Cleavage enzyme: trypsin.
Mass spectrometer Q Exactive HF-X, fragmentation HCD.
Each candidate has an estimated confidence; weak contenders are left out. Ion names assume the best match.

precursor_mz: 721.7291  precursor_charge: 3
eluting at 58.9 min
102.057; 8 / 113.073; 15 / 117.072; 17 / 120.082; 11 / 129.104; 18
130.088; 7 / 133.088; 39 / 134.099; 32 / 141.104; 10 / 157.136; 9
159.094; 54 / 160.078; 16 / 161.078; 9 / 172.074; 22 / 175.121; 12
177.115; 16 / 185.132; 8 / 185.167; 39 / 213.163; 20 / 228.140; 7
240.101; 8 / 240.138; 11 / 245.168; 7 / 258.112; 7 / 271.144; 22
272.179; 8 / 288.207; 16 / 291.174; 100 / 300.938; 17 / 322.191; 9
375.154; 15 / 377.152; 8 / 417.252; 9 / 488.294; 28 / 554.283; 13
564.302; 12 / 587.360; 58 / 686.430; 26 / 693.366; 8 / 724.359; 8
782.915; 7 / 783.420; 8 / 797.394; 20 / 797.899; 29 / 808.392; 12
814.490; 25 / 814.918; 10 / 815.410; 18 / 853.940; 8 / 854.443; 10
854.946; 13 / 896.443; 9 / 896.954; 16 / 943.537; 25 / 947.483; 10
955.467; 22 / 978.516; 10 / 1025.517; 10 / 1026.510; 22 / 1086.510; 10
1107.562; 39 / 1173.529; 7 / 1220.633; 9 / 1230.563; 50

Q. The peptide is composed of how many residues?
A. Length: 21 residues.

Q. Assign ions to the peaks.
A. 102.057: imm E | 157.136: a2 | 175.121: y1 | 185.132: b2 | 288.207: y2 | 322.191: int AIH | 417.252: y3 | 488.294: y4 | 554.283: b12(2+) | 587.360: y5 | 686.430: y6 | 814.490: y7 | 943.537: y8 | 978.516: b11 | 1107.562: b12

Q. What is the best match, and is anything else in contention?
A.
1. ALAIHAGATGDEIEQVVAELR	0.99

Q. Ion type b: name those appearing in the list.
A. b2, b11 and b12.